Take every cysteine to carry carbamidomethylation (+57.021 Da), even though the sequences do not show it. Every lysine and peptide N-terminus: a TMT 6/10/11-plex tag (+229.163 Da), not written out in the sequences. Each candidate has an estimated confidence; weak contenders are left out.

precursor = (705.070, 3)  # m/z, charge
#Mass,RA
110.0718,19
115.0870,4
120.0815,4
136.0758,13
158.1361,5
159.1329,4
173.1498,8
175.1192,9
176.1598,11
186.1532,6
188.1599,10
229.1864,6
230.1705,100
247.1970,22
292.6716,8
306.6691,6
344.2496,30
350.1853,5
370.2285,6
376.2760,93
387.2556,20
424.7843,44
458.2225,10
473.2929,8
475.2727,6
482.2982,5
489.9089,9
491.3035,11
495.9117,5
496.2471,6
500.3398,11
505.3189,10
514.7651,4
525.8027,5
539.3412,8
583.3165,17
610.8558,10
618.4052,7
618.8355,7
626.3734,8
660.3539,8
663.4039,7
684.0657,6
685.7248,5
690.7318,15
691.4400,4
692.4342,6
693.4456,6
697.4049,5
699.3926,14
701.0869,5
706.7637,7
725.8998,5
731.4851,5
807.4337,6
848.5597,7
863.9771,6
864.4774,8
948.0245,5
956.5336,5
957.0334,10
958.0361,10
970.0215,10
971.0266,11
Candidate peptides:
  R[Deamidated]LYTEAWDKDK (highly likely)
Mods: citrullination on R1 | Molecular formula: C88[13C]12H156N19[15N]3O27 | Theoretical neutral mass: 2112.1824 Da | Intensity explained: 49% | Bond coverage: 8 of 10 | Order taken from the database: T4-E5, A6-W7
Peak labels:
Y immonium: 136.0758
tag ion: 230.1705
y1: 376.2760
b1: 387.2556
y3 2+: 424.7843
y2-H2O: 473.2929
y4 2+: 482.2982
y2: 491.3035
b2: 500.3398
y6 2+: 610.8558
b3: 663.4039
prec-NH3 3+: 699.3926
y8 2+: 725.8998
y9 2+: 807.4337
y3: 848.5597
y10 2+: 863.9771
y10 2+ iso1: 864.4774

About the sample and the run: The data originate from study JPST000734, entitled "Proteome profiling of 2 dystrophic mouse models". Sample: Mus musculus. Sample details: strain: C57BL/6 background; material: tibialis anterior muscle; health: mixed: healthy and Duchenne muscular dystrophy models; time: 16 weeks of age; multiplexed genotypes: wild type, mdx, mdx52 (3 mice each); fraction: IEF fraction 60. Proteins were proteolysed with trypsin. The instrument was Q Exactive, and the fragmentation method was HCD.